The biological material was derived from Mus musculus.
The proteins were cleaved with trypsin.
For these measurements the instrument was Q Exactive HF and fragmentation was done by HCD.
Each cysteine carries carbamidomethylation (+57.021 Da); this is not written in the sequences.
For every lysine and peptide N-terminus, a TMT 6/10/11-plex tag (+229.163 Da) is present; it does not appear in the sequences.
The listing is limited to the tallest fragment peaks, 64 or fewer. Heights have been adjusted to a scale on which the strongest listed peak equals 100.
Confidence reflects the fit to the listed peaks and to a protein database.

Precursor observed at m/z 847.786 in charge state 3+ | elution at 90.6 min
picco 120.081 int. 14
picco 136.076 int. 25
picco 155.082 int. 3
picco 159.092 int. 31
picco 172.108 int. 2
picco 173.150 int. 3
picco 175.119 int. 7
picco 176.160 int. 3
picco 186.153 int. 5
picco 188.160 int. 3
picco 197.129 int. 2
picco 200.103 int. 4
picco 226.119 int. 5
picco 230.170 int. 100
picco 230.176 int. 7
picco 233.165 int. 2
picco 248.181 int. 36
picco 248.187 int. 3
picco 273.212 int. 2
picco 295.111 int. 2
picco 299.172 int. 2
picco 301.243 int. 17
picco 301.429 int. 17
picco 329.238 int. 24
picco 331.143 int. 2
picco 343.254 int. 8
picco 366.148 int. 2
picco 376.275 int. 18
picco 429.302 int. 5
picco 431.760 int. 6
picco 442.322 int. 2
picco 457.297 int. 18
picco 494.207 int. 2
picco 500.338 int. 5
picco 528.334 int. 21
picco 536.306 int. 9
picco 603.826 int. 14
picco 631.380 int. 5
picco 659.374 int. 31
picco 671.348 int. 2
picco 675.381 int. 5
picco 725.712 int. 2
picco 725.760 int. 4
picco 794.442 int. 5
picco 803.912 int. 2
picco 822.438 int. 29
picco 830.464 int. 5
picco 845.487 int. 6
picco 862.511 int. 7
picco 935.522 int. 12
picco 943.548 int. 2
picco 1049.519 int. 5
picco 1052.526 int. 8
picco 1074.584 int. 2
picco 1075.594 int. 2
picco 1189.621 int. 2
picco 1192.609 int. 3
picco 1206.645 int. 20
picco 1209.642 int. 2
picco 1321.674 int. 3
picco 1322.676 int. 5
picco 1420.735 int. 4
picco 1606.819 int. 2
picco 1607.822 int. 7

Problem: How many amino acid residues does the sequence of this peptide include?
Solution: Residue count: 18.

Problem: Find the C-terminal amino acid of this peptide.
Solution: K = lysine.

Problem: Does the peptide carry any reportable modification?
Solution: The answer is no.

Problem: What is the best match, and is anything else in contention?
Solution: VQAMYIWVDGTGEGLRCK (confidence 99%)

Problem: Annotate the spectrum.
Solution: 136.076 is immonium Y, 159.092 is immonium W, 172.108 is internal QA-CO, 200.103 is internal QA, 230.170 is whole tag, 295.111 is internal MY, 301.243 is a1, 329.238 is b1, 331.143 is internal QAM, 366.148 is internal AMY, 376.275 is y1, 429.302 is a2, 431.760 is y5 2+, 457.297 is b2, 494.207 is internal QAMY, 500.338 is a3, 528.334 is b3, 536.306 is y2, 603.826 is y9 2+, 631.380 is a4, 659.374 is b4, 675.381 is y3-NH3, 794.442 is a5, 803.912 is y12 2+, 822.438 is b5, 845.487 is y5-NH3, 862.511 is y5, 935.522 is b6, 1189.621 is y9-NH3, 1206.645 is y9, 1321.674 is y10, 1420.735 is y11, 1606.819 is y12